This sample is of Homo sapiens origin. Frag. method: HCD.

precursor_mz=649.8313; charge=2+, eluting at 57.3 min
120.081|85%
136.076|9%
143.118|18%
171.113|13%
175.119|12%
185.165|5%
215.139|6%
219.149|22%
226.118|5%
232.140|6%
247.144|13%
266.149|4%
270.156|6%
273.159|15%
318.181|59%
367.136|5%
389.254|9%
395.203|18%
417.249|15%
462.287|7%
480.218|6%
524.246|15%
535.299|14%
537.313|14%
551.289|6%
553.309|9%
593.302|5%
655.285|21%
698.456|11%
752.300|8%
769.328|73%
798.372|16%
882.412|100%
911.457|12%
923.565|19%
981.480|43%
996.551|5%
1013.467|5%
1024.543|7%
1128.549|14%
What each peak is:
- 120.081: imm. F
- 136.076: imm. Y
- 143.118: a2
- 171.113: b2
- 175.119: y1
- 219.149: FV-CO internal
- 232.140: y2
- 247.144: FV internal
- 318.181: b3
- 389.254: a4
- 395.203: y3
- 417.249: b4
- 524.246: y4
- 655.285: y5
- 752.300: y6-NH3
- 769.328: y6
- 882.412: y7
- 981.480: y8
- 1128.549: y9
Call: GLFVINMEYGR
Match confidence: 0.99
Next best: none
PTMs: none | Formula: C59H91N15O16S | Calculated mass: 1297.6489 Da | Error: -0.7 ppm | Intensity explained: 75% | Bonds covered: 9 of 10 | Protein's organism: Homo sapiens | Neutral mass: 1297.648 Da